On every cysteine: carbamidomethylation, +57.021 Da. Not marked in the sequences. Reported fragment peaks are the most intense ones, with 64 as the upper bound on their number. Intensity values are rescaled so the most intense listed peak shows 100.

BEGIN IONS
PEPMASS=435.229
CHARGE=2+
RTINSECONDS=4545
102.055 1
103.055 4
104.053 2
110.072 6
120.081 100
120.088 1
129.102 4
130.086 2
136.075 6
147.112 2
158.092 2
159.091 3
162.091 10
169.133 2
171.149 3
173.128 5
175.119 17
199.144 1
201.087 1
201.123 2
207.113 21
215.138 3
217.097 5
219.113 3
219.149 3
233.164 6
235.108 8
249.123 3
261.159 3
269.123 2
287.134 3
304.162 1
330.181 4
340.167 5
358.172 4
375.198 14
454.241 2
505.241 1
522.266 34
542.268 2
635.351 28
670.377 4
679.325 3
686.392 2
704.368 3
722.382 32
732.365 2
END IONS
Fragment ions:
m/z 175.119: y1 +R
m/z 304.162: y2 +E
m/z 375.198: y3 +A
m/z 522.266: y4 +F
m/z 635.351: y5 +L
m/z 722.382: y6 +S
m/z 235.108: b2 +FS
m/z 158.092: y1-17
m/z 287.134: y2-17
m/z 358.172: y3-17
m/z 505.241: y4-17
m/z 704.368: y6-18
m/z 217.097: b2-18
m/z 330.181: b3-18
m/z 207.113: a2
m/z 173.128: internal SL-28
m/z 201.087: internal AE
m/z 201.123: internal SL
m/z 219.113: internal FA
m/z 233.164: internal LF-28
m/z 261.159: internal LF
m/z 102.055: imm(E)
m/z 120.081: imm(F)
Candidates:
1. FSLFAER | confident, 99%
Mods: none | Calculated mass: 868.4443 Da | Share of listed intensity explained: 79% | Backbone bonds with an ion: 6 of 6 | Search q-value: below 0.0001 | From protein: Integrin alpha-6 (ITGA6, P23229) | Protein positions: 954-960 | Observed mass: 868.443 Da

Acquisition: The sample analysed here came from Homo sapiens. Conditions of this sample: material: tumor tissue; clinical group: adamantinomatous craniopharyngioma. Protein cleavage by trypsin. For these measurements the instrument was Q Exactive Plus and fragmentation was done by HCD.